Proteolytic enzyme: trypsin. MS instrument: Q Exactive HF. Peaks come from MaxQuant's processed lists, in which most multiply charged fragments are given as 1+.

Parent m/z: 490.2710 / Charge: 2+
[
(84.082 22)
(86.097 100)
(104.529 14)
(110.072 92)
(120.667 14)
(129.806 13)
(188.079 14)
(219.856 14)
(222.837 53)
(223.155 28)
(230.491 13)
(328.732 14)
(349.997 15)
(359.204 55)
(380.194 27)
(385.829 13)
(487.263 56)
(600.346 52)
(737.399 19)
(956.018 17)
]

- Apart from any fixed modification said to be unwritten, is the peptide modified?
  No, none.

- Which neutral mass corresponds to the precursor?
  The value is 978.527 Da, the product of (m/z − 1.00728) and 2.

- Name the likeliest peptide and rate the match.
  IEHIQPSR
Confidence in the match: confident, 99%

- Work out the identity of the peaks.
  86.097: imm(L/I) | 110.072: imm(H) | 487.263: y(4) | 359.204: y(3) | 600.346: y(5) | 380.194: b(3) | 737.399: y(6)